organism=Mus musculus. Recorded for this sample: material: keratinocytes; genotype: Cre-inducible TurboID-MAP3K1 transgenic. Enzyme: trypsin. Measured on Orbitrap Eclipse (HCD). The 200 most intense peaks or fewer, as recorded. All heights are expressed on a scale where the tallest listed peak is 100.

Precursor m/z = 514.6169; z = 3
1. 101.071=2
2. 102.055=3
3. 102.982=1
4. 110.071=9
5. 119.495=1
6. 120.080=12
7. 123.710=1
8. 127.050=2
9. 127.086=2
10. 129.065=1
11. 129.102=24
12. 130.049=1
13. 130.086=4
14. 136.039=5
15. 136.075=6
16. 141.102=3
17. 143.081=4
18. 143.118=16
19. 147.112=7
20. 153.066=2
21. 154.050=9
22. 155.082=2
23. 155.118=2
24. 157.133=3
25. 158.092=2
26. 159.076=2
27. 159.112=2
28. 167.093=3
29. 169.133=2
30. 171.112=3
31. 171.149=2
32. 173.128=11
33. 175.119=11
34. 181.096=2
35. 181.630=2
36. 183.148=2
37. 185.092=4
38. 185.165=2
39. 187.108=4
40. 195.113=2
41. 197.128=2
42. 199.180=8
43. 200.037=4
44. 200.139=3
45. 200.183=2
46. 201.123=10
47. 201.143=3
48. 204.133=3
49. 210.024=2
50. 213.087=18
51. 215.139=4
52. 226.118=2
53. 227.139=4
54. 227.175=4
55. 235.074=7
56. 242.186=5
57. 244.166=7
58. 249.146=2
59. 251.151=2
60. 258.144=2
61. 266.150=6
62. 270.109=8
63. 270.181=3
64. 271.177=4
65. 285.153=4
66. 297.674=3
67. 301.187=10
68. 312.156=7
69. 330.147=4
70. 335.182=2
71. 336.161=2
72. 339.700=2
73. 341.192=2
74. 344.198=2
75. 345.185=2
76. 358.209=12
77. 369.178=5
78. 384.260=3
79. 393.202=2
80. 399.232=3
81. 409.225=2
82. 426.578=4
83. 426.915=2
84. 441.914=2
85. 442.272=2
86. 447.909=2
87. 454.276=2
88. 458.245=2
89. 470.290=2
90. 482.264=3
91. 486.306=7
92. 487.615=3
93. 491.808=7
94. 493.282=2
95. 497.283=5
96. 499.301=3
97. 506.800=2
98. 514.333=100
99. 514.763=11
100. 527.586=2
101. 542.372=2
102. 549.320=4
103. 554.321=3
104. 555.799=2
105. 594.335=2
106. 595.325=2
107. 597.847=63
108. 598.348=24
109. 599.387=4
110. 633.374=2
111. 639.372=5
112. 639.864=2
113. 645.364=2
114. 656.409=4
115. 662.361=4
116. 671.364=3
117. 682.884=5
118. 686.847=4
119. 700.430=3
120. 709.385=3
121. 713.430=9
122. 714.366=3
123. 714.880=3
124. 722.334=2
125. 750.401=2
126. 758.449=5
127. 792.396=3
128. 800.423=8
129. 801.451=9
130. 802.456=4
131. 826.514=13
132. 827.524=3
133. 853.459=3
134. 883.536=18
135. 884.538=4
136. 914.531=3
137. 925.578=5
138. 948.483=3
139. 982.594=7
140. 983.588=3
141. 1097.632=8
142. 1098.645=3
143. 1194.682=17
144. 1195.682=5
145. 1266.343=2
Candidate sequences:
1) ISM(+15.99)PDVGLNLK(+57.02)GPK: 70%
Precursor neutral mass: 1540.829 Da
Assignments: 597.847 -> y11^2+, 598.348 -> y11^2+ M+1, 129.102 -> y1-H2O, 883.536 -> y8, 1194.682 -> y11, 826.514 -> y7, 173.128 -> a2, 301.187 -> y3, 201.123 -> b2, 713.430 -> y6, 1097.632 -> y10, 486.306 -> y4, 312.156 -> int PDV, 491.808 -> y9^2+, 147.112 -> y1, 244.166 -> y2, 1195.682 -> y11 M+1, 369.178 -> int PDVG, 682.884 -> y13-CH4SO^2+, 130.086 -> y1-NH3, 549.320 -> y10^2+, 227.139 -> y2-NH3, 884.538 -> y8 M+1, 599.387 -> y5, 330.147 -> b3-H2O, 662.361 -> y12-H2O^2+, 671.364 -> y12^2+, 714.880 -> y13^2+, 827.524 -> y7 M+1, 1098.645 -> y10 M+1, 482.264 -> int PDVGL, 270.181 -> int VGL, 442.272 -> y8^2+, 493.282 -> precursor-CH4SO^3+, 447.909 -> y12^3+